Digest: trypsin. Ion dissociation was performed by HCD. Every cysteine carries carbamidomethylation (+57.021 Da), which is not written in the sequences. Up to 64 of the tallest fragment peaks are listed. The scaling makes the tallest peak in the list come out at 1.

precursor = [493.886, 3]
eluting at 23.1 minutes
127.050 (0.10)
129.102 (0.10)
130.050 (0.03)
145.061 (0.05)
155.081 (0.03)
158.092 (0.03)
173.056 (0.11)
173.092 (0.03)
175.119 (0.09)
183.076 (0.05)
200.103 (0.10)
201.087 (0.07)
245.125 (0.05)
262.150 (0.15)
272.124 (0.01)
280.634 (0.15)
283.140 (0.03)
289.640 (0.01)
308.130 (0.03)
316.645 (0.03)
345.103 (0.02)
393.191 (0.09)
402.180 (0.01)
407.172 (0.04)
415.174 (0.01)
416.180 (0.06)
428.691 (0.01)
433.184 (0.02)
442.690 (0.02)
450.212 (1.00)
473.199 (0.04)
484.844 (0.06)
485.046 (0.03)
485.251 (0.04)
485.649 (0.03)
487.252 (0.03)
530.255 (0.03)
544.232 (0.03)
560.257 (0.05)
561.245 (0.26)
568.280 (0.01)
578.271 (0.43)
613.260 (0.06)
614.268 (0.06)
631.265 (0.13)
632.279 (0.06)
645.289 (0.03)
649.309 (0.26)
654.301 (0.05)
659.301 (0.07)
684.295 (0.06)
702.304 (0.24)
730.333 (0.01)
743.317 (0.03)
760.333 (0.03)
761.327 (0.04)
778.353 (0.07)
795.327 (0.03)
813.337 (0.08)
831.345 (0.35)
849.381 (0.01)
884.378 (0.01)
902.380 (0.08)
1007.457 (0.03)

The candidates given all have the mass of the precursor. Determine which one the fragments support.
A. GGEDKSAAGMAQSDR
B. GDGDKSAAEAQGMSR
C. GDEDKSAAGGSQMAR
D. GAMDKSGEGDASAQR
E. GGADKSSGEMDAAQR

Best fit: B

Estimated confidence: firm
Fragment annotation: 145.061 [a(2)], 158.092 [y(1)-NH3], 173.056 [b(2)], 173.092 [AE-CO internal], 175.119 [y(1)], 183.076 [AE-H2O internal], 200.103 [AQ internal], 201.087 [AE internal], 245.125 [y(2)-NH3], 262.150 [y(2)], 272.124 [AAE internal], 280.634 [y(5)-H2O++], 289.640 [y(5)++], 316.645 [y(6)-NH3++], 345.103 [b(4)], 393.191 [y(3)], 407.172 [b(9)-H2O++], 416.180 [b(9)++], 433.184 [y(4)-NH3], 442.690 [b(10)-H2O++], 450.212 [y(4)], 473.199 [b(5)], 544.232 [b(12)++], 560.257 [y(5)-H2O], 561.245 [y(5)-NH3], 568.280 [y(11)++], 578.271 [y(5)], 613.260 [b(7)-H2O], 631.265 [b(7)], 632.279 [y(6)-NH3], 649.309 [y(6)], 654.301 [y(13)++], 684.295 [b(8)-H2O], 702.304 [b(8)], 760.333 [y(7)-H2O], 761.327 [y(7)-NH3], 778.353 [y(7)], 813.337 [b(9)-H2O], 831.345 [b(9)], 849.381 [y(8)], 884.378 [b(10)-H2O], 902.380 [b(10)], 1007.457 [y(10)]